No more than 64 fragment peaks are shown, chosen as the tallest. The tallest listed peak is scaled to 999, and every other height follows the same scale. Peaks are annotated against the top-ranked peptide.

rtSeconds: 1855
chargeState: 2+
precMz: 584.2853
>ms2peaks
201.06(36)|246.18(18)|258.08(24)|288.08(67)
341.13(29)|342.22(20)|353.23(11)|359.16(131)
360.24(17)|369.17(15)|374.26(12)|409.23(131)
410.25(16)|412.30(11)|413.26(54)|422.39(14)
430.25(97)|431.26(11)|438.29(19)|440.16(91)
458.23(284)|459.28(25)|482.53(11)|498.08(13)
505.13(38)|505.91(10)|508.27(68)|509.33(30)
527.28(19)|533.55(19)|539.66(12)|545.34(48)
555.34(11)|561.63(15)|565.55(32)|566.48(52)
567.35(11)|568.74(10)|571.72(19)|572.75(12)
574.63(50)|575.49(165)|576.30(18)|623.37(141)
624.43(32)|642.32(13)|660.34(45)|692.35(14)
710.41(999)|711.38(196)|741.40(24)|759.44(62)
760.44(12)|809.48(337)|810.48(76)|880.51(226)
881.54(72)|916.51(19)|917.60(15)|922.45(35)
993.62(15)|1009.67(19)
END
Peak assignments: y3 +YAR 409.23, y4 +V 508.27, y5 +D 623.37, y6 +S 710.41, y7 +V 809.48, y8 +A 880.51, b3 +TGE 288.08, b4 +A 359.16, b5 +V 458.23, b6 +S 545.34, b7 +D 660.34, b8 +V 759.44, b9 +Y 922.45, b4-H2O 341.13, b8-H2O 741.40, a5 430.25, precursor-H2O(2+) 575.49, b4+i 360.24, y3+i 410.25, b5+i 459.28, y4+i 509.33, y5+i 624.43, y6+i 711.38, b8+i 760.44, y7+i 810.48, y8+i 881.54
Proposed sequence: TGEAVSDVYAR (99%)
Modifications: none
Theoretical neutral mass: 1166.5568 Da
Bonds covered: 7 of 10
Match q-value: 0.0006
Measured neutral mass: 1166.556 Da
Residues whose order the peaks leave open: T1-E3, A10-R11

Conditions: Recorded for this sample: medium: YCFA medium. The protein sample was treated with trypsin for digestion. For these spectra the fragmentation method was CID. Fragments were measured at unit resolution, so match them within 0.5 m/z.